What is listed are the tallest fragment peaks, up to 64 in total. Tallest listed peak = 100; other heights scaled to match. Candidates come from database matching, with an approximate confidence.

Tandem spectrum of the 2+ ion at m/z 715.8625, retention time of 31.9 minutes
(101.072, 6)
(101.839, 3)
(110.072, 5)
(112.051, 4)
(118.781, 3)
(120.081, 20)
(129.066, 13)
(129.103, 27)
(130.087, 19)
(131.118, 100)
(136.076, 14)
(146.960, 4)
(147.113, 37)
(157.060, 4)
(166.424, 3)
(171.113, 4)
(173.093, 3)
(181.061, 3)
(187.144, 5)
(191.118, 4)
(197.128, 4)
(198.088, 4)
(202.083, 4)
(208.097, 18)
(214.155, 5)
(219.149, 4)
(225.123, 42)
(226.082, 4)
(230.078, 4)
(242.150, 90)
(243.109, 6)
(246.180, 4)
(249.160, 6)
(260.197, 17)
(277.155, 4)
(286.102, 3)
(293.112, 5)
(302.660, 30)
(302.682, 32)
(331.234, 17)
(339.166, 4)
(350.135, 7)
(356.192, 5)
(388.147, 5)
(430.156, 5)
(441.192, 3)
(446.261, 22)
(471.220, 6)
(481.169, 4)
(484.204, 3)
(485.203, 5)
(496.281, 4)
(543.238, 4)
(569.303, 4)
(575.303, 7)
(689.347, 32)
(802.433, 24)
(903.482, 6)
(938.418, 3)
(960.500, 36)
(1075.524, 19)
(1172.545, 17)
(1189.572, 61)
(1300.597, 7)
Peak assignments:
147.11  y1 +K
260.20  y2 +L
331.23  y3 +A
446.26  y4 +D
575.30  y5 +E
689.35  y6 +N
802.43  y7 +L
903.48  y8 +T
960.50  y9 +G
1075.52  y10 +D
1189.57  y11 +N
242.15  b2 +LQ
356.19  b3 +N
471.22  b4 +D
129.10  y1-H2O
130.09  y1-NH3
1172.55  y11-NH3
1300.60  y12-NH3
225.12  b2-NH3
339.17  b3-NH3
214.16  a2
202.08  internal-ND-CO
230.08  internal-ND
243.11  internal-QN
388.15  internal-NDGT
430.16  internal-NEDA
101.07  Q immonium
Matches:
1. LQNDGTLNEDALK: 0.99
Elemental formula: C59H99N17O24
Matched intensity: 60%
Bonds covered: 11 of 12
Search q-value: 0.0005

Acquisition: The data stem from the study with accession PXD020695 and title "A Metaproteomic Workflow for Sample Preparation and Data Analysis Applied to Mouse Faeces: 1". Recorded for this sample: organism: mouse gut metagenome; material: faeces. The protease here was trypsin. MS instrument: Q Exactive HF | fragmentation: HCD.